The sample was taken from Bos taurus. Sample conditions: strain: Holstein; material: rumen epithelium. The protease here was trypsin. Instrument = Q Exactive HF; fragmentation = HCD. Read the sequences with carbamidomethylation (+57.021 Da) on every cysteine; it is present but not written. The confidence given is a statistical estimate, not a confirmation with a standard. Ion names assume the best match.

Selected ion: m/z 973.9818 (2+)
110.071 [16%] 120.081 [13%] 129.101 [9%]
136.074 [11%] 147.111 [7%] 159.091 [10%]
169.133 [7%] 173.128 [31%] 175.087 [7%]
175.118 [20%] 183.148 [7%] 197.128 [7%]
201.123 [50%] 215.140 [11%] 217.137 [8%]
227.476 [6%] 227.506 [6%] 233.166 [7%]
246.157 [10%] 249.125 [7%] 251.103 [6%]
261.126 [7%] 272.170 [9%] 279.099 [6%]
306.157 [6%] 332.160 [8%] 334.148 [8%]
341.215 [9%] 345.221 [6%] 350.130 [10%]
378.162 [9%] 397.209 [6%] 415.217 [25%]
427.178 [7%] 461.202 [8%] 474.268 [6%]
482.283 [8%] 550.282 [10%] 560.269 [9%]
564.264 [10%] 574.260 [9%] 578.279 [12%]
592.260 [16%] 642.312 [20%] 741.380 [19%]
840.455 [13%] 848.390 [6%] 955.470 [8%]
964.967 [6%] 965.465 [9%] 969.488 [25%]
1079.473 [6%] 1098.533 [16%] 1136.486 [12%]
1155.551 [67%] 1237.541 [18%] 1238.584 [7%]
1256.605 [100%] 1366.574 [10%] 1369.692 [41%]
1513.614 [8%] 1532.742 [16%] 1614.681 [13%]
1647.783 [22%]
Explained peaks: 175.118 y1, 246.157 y2, 345.221 y3, 482.283 y4, 642.312 y5, 741.380 y6, 840.455 y7, 969.488 y8, 1098.533 y9, 1155.551 y10, 1256.605 y11, 1369.692 y12, 1532.742 y13, 1647.783 y14, 201.123 b2, 415.217 b4, 578.279 b5, 1238.584 y11-H2O, 397.209 b4-H2O, 560.269 b5-H2O, 173.128 a2, 550.282 a5, 964.967 p-H2O++, 965.465 p-NH3++, 197.128 internal LT-H2O, 215.140 internal LT, 251.103 internal DY-CO, 279.099 internal DY, 378.162 internal VDY, 110.071 imm H, 136.074 imm Y
Best match: SLVDYLTGEEVVCHVAR (99%)
Modified residues: only the fixed ones
Formula: C84H135N23O28S
Calculated mass: 1945.9568 Da
Error: -4.0 ppm
Matched intensity: 68%
Backbone bonds with an ion: 15 of 16
Precursor neutral mass: 1945.949 Da